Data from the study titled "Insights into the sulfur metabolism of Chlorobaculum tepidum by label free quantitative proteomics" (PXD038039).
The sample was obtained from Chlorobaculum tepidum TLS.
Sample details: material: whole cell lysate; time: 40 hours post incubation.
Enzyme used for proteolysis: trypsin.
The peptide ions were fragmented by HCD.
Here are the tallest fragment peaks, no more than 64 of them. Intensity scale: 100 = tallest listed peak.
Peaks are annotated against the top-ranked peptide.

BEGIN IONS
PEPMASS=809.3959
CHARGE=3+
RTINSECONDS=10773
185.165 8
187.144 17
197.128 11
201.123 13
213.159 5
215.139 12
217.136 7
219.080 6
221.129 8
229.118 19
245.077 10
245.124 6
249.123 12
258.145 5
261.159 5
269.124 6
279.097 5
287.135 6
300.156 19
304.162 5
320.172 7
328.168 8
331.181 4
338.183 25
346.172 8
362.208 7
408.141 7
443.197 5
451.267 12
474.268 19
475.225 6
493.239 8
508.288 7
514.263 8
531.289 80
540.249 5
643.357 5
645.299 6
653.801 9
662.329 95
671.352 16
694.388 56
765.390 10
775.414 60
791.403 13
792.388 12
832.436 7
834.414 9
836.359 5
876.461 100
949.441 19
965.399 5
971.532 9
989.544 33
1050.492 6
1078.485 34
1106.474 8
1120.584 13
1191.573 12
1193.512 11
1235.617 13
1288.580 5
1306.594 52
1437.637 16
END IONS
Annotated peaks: 187.144 internal LT-CO, 197.128 internal LT-H2O, 201.123 b2, 215.139 internal LT, 229.118 internal LD, 245.077 internal DE, 279.097 internal YD, 287.135 y2-NH3, 300.156 internal GLE, 304.162 y2, 320.172 b3-H2O, 338.183 b3, 408.141 internal YDE, 451.267 b4, 474.268 y4, 475.225 b8^2+, 508.288 b5, 514.263 y5-NH3, 531.289 y5, 643.357 a6, 645.299 y6-NH3, 653.801 b11^2+, 662.329 y6, 671.352 b6, 775.414 y7, 834.414 b7, 876.461 y8, 949.441 b8, 971.532 y9-H2O, 989.544 y9, 1050.492 a9, 1078.485 b9, 1120.584 y10, 1191.573 b10, 1235.617 y11, 1288.580 b11-H2O, 1306.594 b11, 1437.637 b12
Suggested sequence: ISHLGYYDELDMLTLMGGLER
Chance of being right: 0.99
Elemental formula: C107H168N26O34S2; Calculated mass: 2425.1658 Da; Share of listed intensity explained: 77%; Protein match: Aminotransferase, class V (CT0070, Q8KG98); Position in protein: 334-354; Organism: Chlorobaculum tepidum; Order taken from the database: I1-S2, G18-L19, E20-R21